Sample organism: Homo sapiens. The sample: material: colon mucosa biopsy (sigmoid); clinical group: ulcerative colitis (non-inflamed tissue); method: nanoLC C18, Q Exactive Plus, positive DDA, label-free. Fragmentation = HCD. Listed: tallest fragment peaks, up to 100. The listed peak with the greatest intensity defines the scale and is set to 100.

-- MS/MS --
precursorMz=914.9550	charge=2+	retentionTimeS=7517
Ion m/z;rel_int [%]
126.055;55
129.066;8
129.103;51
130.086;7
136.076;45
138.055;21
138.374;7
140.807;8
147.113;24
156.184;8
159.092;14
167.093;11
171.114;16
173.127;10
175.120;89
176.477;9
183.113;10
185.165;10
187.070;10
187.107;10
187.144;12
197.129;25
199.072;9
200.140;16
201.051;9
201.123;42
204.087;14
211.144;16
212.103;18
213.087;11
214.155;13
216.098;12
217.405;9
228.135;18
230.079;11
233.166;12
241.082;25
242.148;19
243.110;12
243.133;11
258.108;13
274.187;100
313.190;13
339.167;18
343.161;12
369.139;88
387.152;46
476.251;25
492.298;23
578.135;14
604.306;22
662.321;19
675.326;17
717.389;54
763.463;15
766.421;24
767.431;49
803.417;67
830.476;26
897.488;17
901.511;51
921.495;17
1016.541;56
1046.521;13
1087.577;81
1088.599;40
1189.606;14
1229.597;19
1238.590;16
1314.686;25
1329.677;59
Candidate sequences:
  EEQLNQADALLQSDVR, probability 0.99
Chemical formula: C75H125N23O30 | Calculated monoisotopic mass: 1827.8963 Da | Precursor mass error: -0.4 ppm | Intensity explained: 47% | Bonds covered: 11 of 15 | Species: Homo sapiens | Order not shown by the fragments: E1-Q3, N5-Q6, S13-D14
Assigned peaks: 175.120 y1, 187.070 internal AD, 200.140 internal LN-CO, 214.155 internal QL-CO, 216.098 internal QS, 228.135 internal LN, 241.082 b2-H2O, 242.148 internal QL, 243.110 internal NQ, 258.108 internal EQ, 274.187 y2, 369.139 b3-H2O, 387.152 b3, 476.251 y4, 604.306 y5, 717.389 y6, 830.476 y7, 901.511 y8, 1016.541 y9, 1087.577 y10, 1329.677 y12